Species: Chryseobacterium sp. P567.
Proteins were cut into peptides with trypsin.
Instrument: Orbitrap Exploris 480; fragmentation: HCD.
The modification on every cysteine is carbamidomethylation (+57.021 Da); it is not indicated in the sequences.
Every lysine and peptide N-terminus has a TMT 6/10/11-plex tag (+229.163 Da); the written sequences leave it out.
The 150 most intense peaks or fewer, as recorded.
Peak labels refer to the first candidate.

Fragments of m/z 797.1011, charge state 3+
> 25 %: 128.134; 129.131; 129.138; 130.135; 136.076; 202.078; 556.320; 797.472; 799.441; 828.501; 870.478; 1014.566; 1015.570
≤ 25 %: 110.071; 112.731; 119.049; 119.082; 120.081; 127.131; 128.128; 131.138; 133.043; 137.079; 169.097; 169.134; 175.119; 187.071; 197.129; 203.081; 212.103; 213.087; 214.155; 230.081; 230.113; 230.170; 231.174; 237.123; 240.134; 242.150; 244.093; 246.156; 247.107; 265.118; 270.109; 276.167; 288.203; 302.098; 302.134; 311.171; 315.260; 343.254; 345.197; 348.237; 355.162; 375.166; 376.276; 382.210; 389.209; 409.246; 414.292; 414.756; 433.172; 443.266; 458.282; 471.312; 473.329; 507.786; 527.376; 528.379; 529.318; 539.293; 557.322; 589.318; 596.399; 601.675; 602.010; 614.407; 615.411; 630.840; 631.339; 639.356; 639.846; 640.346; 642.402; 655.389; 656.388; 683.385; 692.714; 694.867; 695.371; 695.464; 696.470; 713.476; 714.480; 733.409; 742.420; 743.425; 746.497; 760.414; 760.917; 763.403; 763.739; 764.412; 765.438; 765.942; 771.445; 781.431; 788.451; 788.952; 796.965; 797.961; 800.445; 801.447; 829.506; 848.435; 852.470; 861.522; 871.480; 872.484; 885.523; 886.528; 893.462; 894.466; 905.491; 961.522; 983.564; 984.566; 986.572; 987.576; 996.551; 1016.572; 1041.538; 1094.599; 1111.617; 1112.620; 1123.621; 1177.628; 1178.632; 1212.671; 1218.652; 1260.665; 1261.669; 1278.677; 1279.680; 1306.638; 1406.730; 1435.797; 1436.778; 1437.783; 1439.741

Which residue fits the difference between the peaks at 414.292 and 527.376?
Subtraction gives 113.084, which matches the residue mass of leucine or isoleucine (L/I) (113.084).

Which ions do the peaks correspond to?
1014.566 -> b8; 136.076 -> immonium Y; 799.441 -> y9; 870.478 -> y10; 556.320 -> y6; 129.131 -> tag reporter; 130.135 -> tag reporter; 129.138 -> tag reporter; 128.134 -> tag reporter; 1015.570 -> b8 iso1; 828.501 -> b6; 128.128 -> tag reporter; 127.131 -> tag reporter; 230.170 -> cleaved tag; 983.564 -> y11; 527.376 -> b3; 800.445 -> y9 iso1; 871.480 -> y10 iso1; 614.407 -> b4; 713.476 -> b5; 885.523 -> b7; 175.119 -> y1; 1177.628 -> b9; 230.113 -> internal-TQ; 655.389 -> y7; 414.292 -> b2; 742.420 -> y8; 343.254 -> b1; 984.566 -> y11 iso1; 247.107 -> internal-YT-H2O; 265.118 -> internal-YT; 557.322 -> y6 iso1; 886.528 -> b7 iso1; 986.572 -> a8; 311.171 -> internal-PAAA; 829.506 -> b6 iso1; 539.293 -> y6-NH3; 187.071 -> internal-GE; 695.464 -> b5-H2O; 1178.632 -> b9 iso1; 302.098 -> internal-N[Deamidated]GE; 240.134 -> internal-PAA; 1260.665 -> b10-H2O; 1111.617 -> y12; 596.399 -> b4-H2O; 996.551 -> b8-H2O; 212.103 -> internal-TQ-H2O; 237.123 -> internal-YT-CO; 169.097 -> internal-PA; 1278.677 -> b10; 1016.572 -> b8 iso2; 743.425 -> y8 iso1; 528.379 -> b3 iso1; 714.480 -> b5 iso1; 137.079 -> immonium Y iso1; 1212.671 -> y13; 315.260 -> a1; 1261.669 -> b10-H2O iso1; 801.447 -> y9 iso2; 382.210 -> internal-PAAAA; 615.411 -> b4 iso1; 197.129 -> internal-VP; 242.150 -> internal-QL; 1279.680 -> b10 iso1; 656.388 -> y7 iso1; 1094.599 -> y12-NH3; 872.484 -> y10 iso2; 1406.730 -> b11; 214.155 -> internal-QL-CO; 781.431 -> y9-H2O; 169.134 -> internal-VP-CO; 246.156 -> y2; 1112.620 -> y12 iso1; 231.174 -> cleaved tag iso1; 696.470 -> b5-H2O iso1; 852.470 -> y10-H2O; 987.576 -> a8 iso1; 302.134 -> internal-SVN[Deamidated]; 131.138 -> tag reporter

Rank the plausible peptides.
IAISVN[Deamidated]GEYTQLAGSVPAAAAR (0.99)

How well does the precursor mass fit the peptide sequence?
With a calculated m/z of 797.1023, the error comes to -1.6 ppm.